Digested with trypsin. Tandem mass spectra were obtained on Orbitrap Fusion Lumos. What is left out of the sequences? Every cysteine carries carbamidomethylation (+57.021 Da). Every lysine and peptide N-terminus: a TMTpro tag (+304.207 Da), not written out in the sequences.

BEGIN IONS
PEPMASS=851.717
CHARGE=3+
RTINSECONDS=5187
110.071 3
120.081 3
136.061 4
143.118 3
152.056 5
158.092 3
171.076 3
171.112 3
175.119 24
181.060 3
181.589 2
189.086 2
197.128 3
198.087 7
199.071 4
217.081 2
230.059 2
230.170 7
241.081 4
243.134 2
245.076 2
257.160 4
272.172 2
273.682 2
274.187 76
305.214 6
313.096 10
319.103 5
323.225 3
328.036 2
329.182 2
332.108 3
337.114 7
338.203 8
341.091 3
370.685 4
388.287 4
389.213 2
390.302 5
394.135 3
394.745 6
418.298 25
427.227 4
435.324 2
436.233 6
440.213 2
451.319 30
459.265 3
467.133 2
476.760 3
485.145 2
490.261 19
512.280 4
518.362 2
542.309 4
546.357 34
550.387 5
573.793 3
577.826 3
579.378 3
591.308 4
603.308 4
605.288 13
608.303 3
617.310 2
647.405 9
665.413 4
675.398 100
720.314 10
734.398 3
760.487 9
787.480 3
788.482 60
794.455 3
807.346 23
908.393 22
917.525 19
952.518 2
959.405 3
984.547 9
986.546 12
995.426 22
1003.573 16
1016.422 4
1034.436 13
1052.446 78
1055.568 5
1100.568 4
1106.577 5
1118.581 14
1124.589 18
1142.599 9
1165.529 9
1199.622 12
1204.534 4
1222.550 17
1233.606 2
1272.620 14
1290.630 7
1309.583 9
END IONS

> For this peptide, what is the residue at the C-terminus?
Arginine [R].

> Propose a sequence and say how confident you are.
#1 LQELES(ph)CSGLGSTSDDTDVR, 98%

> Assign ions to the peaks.
143.118 (internal-GL-CO); 158.092 (y1-NH3); 171.076 (internal-ST-H2O); 171.112 (internal-GL); 175.119 (y1); 189.086 (internal-ST); 199.071 (internal-DT-H2O); 217.081 (internal-DT); 243.134 (internal-EL); 257.160 (y2-NH3); 274.187 (y2); 305.214 (intact tag); 328.036 (internal-S(ph)C); 332.108 (internal-DDT); 389.213 (y3); 390.302 (a1); 418.298 (b1); 490.261 (y4); 518.362 (a2); 546.357 (b2); 605.288 (y5); 647.405 (a3); 675.398 (b3); 720.314 (y6); 760.487 (a4); 788.482 (b4); 807.346 (y7); 908.393 (y8); 917.525 (b5); 986.546 (b6-H3PO4); 995.426 (y9); 1034.436 (y10-H2O); 1052.446 (y10); 1165.529 (y11); 1204.534 (y12-H2O); 1222.550 (y12); 1233.606 (b8-H3PO4); 1290.630 (b9-H3PO4); 1309.583 (y13)

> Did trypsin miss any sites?
Zero.

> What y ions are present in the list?
y1, y2, y3, y4, y5, y6, y7, y8, y9, y10, y11, y12 and y13.